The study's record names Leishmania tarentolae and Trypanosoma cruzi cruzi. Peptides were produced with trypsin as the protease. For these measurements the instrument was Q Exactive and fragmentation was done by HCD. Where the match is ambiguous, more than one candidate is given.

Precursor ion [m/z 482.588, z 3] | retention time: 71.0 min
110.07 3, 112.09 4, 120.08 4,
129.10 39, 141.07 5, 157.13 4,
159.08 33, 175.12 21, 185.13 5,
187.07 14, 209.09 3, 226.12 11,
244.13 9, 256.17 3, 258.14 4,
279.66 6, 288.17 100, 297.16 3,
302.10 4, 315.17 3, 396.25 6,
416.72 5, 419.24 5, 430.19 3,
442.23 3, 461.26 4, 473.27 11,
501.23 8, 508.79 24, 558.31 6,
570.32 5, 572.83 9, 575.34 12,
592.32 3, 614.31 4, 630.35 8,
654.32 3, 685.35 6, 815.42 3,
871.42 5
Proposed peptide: DADKALAADPFRR, almost certain, 99%
Modified residues: none; Chemical formula: C62H100N20O20; Share of listed intensity explained: 77%; Bonds covered: 8 of 12; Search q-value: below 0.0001; Protein: Kinteoplast poly(A) polymerase complex 1 subunit (LtaPh_3228700, A0A640KPE5); Protein's organism: Leishmania tarentolae; Residues whose order the peaks leave open: D1-A2, A8-D9, P10-R12
Identified fragments:
110.07 3 unknown, 112.09 4 R-NH3 immonium, 120.08 4 F immonium,
129.10 39 unknown, 141.07 5 unknown, 157.13 4 internal AL-CO,
159.08 33 a2, 175.12 21 y1, 185.13 5 internal AL,
187.07 14 b2, 209.09 3 unknown, 226.12 11 unknown,
244.13 9 internal DK, 256.17 3 internal ALA, 258.14 4 unknown,
279.66 6 y4-NH3++, 288.17 100 y4++, 297.16 3 unknown,
302.10 4 b3, 315.17 3 internal ADK, 396.25 6 unknown,
416.72 5 y7++, 419.24 5 unknown, 430.19 3 b4,
442.23 3 unknown, 461.26 4 y3-NH3, 473.27 11 y8++,
501.23 8 b5, 508.79 24 y9++, 558.31 6 y4-NH3,
570.32 5 unknown, 572.83 9 y10++, 575.34 12 y4,
592.32 3 unknown, 614.31 4 b6, 630.35 8 y11++,
654.32 3 unknown, 685.35 6 b7, 815.42 3 y7-NH3,
871.42 5 b9